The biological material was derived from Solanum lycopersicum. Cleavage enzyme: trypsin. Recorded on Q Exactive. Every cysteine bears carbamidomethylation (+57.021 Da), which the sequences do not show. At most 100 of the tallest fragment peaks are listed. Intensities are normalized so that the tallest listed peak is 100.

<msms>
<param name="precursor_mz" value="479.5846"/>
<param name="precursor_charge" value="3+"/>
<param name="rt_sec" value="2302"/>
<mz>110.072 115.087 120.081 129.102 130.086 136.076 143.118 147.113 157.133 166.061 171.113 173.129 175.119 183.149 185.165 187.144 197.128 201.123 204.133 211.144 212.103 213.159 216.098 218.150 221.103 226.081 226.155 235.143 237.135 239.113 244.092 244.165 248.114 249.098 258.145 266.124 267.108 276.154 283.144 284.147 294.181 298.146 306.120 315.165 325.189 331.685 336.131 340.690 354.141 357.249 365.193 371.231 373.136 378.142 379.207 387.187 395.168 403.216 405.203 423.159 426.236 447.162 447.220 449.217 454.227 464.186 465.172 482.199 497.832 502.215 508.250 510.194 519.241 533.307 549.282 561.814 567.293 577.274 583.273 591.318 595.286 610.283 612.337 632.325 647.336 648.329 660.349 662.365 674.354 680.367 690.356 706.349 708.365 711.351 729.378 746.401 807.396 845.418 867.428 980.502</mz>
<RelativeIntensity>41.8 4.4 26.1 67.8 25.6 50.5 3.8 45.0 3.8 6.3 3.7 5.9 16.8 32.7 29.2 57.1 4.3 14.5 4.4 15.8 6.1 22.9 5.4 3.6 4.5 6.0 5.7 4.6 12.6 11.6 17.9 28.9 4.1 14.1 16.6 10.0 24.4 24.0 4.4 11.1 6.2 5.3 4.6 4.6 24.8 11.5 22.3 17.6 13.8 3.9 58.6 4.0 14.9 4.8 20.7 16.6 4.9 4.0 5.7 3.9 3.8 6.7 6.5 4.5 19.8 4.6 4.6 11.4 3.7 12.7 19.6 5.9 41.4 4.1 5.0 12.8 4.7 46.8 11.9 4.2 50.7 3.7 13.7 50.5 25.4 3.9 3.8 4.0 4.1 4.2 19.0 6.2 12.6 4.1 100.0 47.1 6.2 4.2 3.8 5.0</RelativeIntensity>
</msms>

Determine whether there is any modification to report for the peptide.
No, nothing to report.

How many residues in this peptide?
Residues: 12.

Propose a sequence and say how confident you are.
IQHESIPLNEEK (confidence 99%)

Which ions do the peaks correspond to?
110.072 [imm H], 129.102 [y1-H2O], 130.086 [y1-NH3], 147.113 [y1], 258.145 [y2-H2O], 276.154 [y2], 298.146 [b5++], 325.189 [PLN internal], 336.131 [HES-H2O internal], 354.141 [HES internal], 365.193 [y6++], 373.136 [NEE internal], 379.207 [b3], 387.187 [y3-H2O], 395.168 [QHE internal], 403.216 [b7++], 405.203 [y3], 454.227 [PLNE internal], 482.199 [QHES internal], 502.215 [y4-NH3], 508.250 [b4], 519.241 [y4], 577.274 [b5-H2O], 583.273 [PLNEE internal], 595.286 [b5], 632.325 [y5], 690.356 [b6-H2O], 708.365 [b6], 729.378 [y6]

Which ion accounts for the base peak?
At m/z 729.378: y6, corresponding to the last 6 residues (PLNEEK), charge 1+.

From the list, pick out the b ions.
b3, b4, b5, b6 and b7.

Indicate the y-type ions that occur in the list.
y1, y2, y3, y4, y5 and y6.